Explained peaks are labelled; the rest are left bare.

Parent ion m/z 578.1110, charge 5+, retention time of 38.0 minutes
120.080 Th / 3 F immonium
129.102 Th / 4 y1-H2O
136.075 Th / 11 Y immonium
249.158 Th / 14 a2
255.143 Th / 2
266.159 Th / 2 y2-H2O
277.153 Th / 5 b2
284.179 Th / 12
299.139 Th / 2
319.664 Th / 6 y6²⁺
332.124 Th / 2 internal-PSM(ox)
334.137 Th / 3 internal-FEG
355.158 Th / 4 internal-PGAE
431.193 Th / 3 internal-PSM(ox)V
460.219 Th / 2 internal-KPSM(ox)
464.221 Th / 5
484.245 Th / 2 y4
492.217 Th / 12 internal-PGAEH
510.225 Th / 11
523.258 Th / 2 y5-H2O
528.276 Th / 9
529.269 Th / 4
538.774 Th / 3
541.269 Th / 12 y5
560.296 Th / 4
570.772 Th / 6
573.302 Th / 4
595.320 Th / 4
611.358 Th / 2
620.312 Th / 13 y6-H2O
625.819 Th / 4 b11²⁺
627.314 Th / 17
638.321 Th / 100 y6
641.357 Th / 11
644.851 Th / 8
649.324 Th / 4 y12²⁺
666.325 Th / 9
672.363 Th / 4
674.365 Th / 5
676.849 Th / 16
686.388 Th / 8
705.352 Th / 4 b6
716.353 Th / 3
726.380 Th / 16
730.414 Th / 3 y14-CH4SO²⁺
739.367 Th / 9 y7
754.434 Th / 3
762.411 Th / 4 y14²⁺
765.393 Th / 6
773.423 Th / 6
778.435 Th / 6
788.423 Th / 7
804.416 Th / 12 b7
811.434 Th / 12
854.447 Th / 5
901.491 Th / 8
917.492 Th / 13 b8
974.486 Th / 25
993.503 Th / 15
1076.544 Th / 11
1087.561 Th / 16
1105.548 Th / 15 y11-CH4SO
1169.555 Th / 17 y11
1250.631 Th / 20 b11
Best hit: YLADNKVIFEGILLKPSM(ox)VTPGAEHK
Conf.: 90%
Modifications: oxidation on M18 | Molecular formula: C132H212N32O38S | Calculated monoisotopic mass: 2885.5361 Da | Precursor mass error: -6.0 ppm | Share of listed intensity explained: 51% | Cleavages seen: 12 of 25
Further peaks fit a co-eluting peptide: LGLVVLM(ox)DIVHSHASK (3+, m/z 578.99): 529.269: y5, 666.325: y6, 765.393: y7, 993.503: y9

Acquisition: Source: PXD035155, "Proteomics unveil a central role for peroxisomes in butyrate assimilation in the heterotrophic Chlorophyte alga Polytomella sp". The sample under study is from Polytomella sp. SAG 198.80. The sample: strain: SAG 198.80; material: cells; medium: HAP medium with acetate (1 gC/L); time: exponential growth phase. enzyme=trypsin. Note that the instrument was Q Exactive HF.